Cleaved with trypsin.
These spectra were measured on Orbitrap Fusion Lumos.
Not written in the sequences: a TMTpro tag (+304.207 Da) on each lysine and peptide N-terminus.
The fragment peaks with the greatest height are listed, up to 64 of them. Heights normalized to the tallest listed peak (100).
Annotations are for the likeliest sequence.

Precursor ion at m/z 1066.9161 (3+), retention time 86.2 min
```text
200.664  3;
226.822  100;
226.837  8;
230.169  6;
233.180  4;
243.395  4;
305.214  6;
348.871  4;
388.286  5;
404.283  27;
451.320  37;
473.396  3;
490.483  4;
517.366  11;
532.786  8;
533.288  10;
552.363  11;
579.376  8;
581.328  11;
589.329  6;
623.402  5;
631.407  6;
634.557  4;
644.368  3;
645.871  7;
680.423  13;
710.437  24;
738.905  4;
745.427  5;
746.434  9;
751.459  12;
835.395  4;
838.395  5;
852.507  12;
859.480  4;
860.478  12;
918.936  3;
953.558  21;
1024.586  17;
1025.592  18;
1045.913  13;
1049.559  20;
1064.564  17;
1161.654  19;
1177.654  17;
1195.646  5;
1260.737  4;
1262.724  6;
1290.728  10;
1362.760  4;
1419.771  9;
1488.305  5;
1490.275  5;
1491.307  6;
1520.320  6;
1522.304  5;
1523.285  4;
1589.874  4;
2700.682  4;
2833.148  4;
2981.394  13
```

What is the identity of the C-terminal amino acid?
Lysine, written K.

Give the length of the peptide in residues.
24 residues.

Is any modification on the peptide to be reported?
Yes, record oxidation on M13.

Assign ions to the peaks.
451.32 -> y_1, 404.28 -> b_1, 953.56 -> y_6, 1161.65 -> y_8, 1025.59 -> y_7 iso1, 1024.59 -> y_7, 1064.56 -> b_7, 1177.65 -> b_8, 680.42 -> y_3, 751.46 -> y_4, 852.51 -> y_5, 860.48 -> b_5, 581.33 -> y_8++, 517.37 -> b_2, 1290.73 -> b_9, 1419.77 -> b_10, 746.43 -> b_4, 579.38 -> y_2, 631.41 -> b_3, 305.21 -> cleaved tag, 1589.87 -> b_12, 1260.74 -> y_9

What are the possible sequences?
VINDNFGIIEGLM(ox)TTVHATTATQK
Reliability: very strong

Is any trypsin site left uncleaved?
No missed sites.